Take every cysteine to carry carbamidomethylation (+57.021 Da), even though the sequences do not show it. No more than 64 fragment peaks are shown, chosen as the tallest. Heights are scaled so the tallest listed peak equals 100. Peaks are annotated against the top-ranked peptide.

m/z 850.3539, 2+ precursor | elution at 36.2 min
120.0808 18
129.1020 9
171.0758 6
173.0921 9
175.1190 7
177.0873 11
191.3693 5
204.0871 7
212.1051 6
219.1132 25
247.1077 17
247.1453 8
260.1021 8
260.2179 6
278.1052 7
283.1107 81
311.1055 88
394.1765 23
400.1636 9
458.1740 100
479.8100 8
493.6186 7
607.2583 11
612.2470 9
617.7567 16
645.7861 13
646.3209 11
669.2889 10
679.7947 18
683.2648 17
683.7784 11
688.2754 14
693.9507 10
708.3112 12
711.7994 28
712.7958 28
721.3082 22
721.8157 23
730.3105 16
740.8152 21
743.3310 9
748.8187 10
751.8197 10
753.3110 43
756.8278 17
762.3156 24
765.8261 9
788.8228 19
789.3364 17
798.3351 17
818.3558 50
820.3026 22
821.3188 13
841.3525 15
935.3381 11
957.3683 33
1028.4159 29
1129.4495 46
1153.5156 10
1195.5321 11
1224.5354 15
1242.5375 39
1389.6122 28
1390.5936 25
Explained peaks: [(120.0808, "imm F"), (173.0921, "int(TA)"), (177.0873, "y2"), (247.1077, "b2-CH4SO"), (283.1107, "a2"), (311.1055, "b2"), (394.1765, "b3-CH4SO"), (458.1740, "b3"), (617.7567, "b10 2+"), (711.7994, "b12 2+"), (753.3110, "b13-H2O 2+"), (762.3156, "b13 2+"), (788.8228, "b14-H2O 2+"), (818.3558, "precursor-CH4SO 2+"), (820.3026, "y8"), (841.3525, "precursor-H2O 2+"), (957.3683, "y9"), (1028.4159, "y10"), (1129.4495, "y11"), (1224.5354, "y12-H2O"), (1242.5375, "y12"), (1389.6122, "y13")]
What it could be:
1) M(+15.99)YFLTAHHCGMGTAS (prob. 99%)
Precursor error: -1.2 ppm | Explained intensity: 59% | Bond coverage: 9 of 14 | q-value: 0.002 | Termini: one end was not made by the enzyme | Residues whose order the peaks leave open: M1-Y2, H8-G10, M11-G12, A14-S15

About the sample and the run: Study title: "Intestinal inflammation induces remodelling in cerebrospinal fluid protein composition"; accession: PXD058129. Taxon: Mus musculus. The sample: material: cerebrospinal fluid; extract: ENRICH-iST bead enrichment. The digest was prepared with trypsin. Instrument of acquisition: Q Exactive.